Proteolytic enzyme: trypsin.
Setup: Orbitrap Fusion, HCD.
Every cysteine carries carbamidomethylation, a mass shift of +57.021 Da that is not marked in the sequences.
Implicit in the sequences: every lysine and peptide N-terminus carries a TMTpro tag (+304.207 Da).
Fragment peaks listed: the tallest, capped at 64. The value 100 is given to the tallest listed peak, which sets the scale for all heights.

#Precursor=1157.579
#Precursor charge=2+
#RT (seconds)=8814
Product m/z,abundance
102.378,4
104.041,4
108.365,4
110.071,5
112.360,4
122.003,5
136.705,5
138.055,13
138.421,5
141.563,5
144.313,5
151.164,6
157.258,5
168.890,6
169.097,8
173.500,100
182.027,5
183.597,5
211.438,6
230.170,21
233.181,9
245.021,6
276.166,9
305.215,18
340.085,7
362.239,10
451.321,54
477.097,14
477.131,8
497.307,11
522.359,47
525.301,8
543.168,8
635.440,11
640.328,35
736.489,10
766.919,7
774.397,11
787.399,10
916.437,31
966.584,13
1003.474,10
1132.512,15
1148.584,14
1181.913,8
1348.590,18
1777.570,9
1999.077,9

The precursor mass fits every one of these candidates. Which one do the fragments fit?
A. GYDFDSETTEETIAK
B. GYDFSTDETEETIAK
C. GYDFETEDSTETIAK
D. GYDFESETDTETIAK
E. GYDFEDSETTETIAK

D - GYDFESETDTETIAK.

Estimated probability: 0.99
Ion assignments: 305.22 = cleaved tag, 362.24 = b1, 451.32 = y1, 497.31 = a2, 522.36 = y2, 525.30 = b2, 635.44 = y3, 640.33 = b3, 736.49 = y4, 787.40 = b4, 916.44 = b5, 966.58 = y6, 1003.47 = b6, 1132.51 = b7, 1148.58 = precursor-18^2, 1348.59 = b9